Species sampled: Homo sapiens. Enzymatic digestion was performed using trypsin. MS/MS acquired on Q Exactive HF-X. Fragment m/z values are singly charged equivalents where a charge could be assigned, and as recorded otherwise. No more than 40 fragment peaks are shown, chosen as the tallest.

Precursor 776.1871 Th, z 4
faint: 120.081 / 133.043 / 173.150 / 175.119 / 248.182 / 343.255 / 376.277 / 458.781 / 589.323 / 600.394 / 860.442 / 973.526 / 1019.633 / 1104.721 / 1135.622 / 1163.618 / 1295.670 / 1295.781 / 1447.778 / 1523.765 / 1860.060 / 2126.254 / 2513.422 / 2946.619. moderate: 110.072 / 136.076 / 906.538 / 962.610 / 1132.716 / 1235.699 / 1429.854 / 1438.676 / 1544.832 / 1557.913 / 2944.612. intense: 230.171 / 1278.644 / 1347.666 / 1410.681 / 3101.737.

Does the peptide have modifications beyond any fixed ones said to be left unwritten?
Yes, it carries a TMT 6/10/11-plex tag on the N-terminus, a TMT 6/10/11-plex tag on K9 and a TMT 6/10/11-plex tag on K21.

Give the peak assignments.
y1+ +K[+229.1629] 376.28, y5+ 906.54, y8+ +VTE 1235.70, y10+ +PD 1447.78, y11+ +P 1544.83, y18+ 2513.42, b1+ +[+229.1629]-L 343.26, b3+ +MD 589.32, b6+ +AAE 860.44, b7+ +L 973.53, b9+ +VK[+229.1629] 1429.85, b10+ +Q 1557.91, parent+ 3101.74, immonium Y 136.08, tag ion 230.17

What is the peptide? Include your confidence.
* [+229.1629]-LMDAAELVK[+229.1629]QPPDVTENPYRK[+229.1629] [99%]

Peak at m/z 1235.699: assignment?
The peak at m/z 1235.699 is assigned to y8+, which represents the last 8 residues (VTENPYRK), charge 1+.

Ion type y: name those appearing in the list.
y1, y5, y8, y10, y11 and y18.

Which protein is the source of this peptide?
CWF19-like protein 1 (CWF19L1, Q69YN2), residues 248 to 268.

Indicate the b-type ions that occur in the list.
b1, b3, b6, b7, b9 and b10.